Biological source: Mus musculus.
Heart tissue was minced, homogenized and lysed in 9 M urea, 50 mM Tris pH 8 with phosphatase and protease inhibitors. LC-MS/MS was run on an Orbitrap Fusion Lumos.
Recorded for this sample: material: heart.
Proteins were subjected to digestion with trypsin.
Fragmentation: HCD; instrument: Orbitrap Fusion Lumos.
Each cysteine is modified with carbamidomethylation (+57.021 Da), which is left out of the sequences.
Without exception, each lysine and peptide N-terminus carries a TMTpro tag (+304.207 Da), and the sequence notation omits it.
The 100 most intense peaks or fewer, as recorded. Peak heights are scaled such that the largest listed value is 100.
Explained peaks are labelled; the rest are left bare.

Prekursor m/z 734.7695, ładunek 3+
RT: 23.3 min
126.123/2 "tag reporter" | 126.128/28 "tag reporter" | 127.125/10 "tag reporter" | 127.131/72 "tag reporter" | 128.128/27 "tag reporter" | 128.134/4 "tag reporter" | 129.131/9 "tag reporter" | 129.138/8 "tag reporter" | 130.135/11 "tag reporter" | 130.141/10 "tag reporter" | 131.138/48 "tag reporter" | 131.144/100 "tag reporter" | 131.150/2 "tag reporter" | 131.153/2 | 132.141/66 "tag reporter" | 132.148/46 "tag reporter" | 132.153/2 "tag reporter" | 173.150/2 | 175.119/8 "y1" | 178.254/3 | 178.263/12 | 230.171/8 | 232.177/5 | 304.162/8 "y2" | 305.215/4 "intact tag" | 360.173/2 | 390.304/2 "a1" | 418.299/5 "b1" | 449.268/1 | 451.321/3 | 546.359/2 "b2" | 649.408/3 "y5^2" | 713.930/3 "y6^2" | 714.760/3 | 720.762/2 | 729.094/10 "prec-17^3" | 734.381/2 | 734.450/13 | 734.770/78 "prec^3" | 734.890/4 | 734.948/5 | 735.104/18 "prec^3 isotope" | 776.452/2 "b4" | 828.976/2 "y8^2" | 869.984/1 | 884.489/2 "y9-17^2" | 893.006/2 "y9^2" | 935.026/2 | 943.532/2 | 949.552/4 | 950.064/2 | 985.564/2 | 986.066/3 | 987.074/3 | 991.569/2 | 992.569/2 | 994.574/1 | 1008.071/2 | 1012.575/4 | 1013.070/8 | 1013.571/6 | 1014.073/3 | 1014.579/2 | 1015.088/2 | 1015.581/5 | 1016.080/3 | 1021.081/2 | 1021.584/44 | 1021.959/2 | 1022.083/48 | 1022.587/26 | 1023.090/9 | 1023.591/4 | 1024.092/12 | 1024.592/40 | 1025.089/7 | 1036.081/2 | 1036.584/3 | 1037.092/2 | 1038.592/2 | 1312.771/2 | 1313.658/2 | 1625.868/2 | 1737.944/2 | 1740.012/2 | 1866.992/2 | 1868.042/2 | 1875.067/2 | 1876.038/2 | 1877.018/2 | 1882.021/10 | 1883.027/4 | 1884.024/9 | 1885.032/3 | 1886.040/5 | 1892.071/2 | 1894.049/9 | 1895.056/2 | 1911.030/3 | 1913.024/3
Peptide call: LQTEEKKEER
Estimated confidence: 90%
Modifications: only the fixed ones
Formula: C77[13C]21H167N19[15N]6O30
Mass error: +1.3 ppm
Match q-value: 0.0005
Order not shown by the fragments: T3-E4, K6-E8